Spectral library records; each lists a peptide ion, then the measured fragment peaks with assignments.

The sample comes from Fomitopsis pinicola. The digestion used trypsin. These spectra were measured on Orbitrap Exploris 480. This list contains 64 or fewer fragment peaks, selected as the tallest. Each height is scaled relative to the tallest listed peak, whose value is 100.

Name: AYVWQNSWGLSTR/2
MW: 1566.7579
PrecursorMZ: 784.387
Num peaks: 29
120.081 5
127.086 5
132.081 5
136.076 14 Imm-Y
159.092 20 Imm-W
170.061 5
207.112 25 a2
226.526 14
226.558 100
235.108 39 b2
258.161 4 internal VW-CO
286.157 5 internal VW
286.327 4
334.179 8 b3
347.168 4
363.199 11 y3
376.576 4
401.599 4
533.305 12 y5
719.386 10 y6
806.417 16 y7
920.460 29 y8
1031.496 13 y9-NH3
1048.514 28 y9
1163.917 4
1164.400 5
1234.596 30 y10
1236.581 5
1333.661 9 y11
Match confidence: 99%

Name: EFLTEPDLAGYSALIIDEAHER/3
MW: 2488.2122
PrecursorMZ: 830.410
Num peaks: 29
120.081 12 Imm-F
128.147 5
129.370 4
136.076 8 Imm-Y
197.129 7
213.086 9 internal PD
222.587 5
226.545 100
249.124 15 a2
277.118 9 b2
304.163 6 y2
316.166 5
326.171 6 internal PDL
455.227 8
589.302 6
641.293 6 y5
756.329 10 y6
869.417 17 y7
870.442 7
935.471 12 y17²⁺
982.498 9 y8
983.489 6
1095.585 10 y9
1117.436 5
1253.644 13 y11
1255.698 7
1473.741 13 y13
1474.716 13
1544.769 6 y14
Match confidence: 99%

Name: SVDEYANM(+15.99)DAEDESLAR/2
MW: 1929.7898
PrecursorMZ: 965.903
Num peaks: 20
159.114 18 a2
187.109 19 b2
226.538 100
226.570 52
245.078 19
302.133 16 b3
575.317 17 y5
690.334 28 y6
890.429 23 y8
908.663 12
1005.459 20 y9
1202.547 16
1203.516 15
1266.529 19 y11
1273.537 16
1274.563 14
1337.579 20 y12
1338.549 16
1436.580 12
1670.585 14
Match confidence: 99%

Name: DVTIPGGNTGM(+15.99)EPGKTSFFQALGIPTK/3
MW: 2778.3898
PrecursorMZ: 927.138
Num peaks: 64
120.081 6 Imm-F
129.103 7 y1-H2O
130.086 3 y1-NH3
136.076 8
147.113 9 y1
169.134 4
183.150 4
187.108 29 a2
187.143 11
199.108 4 internal PT
215.103 39 b2
226.551 30
248.161 5 y2
288.156 3 a3
298.140 100 b3-H2O
316.150 65 b3
326.147 6 internal PGGN
327.203 4 y3-H2O
345.214 63 y3
383.229 4
411.224 26 b4-H2O
458.297 4 y4
515.318 10 y5
553.303 3
593.306 11
628.404 6 y6
696.291 4
699.439 5 y7
743.269 4
760.291 15
784.402 11
784.730 20
796.444 3 y15²⁺
854.382 6
862.392 3
938.943 5
947.447 5
947.952 7
974.567 5 y9
1003.982 5
1040.494 3
1084.559 4
1100.052 3
1105.596 8
1127.566 4 y22²⁺
1135.593 4
1136.585 5
1144.098 26
1150.077 4
1167.083 4 y23-H2O²⁺
1167.584 7 y23-NH3²⁺
1176.092 47 y23²⁺
1204.670 11
1208.653 5 y11
1221.560 4
1222.083 5
1247.677 7
1253.581 4
1309.699 4
1310.725 3
1591.912 11
1592.905 12
1943.976 5
2006.961 8
Match confidence: 99%

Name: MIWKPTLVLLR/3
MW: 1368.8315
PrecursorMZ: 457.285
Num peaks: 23
120.081 5
129.102 32
131.191 5
141.103 5
159.092 14 Imm-W
170.061 11
172.115 19
175.119 13 y1
183.149 6
217.136 38 a2
226.551 100
272.174 5
298.155 17
300.166 5
315.179 8
401.289 13 y3
500.354 6 y4
536.702 5
613.441 5 y5
703.380 7
794.534 5
811.539 56 y7
939.629 6 y8
Match confidence: 99%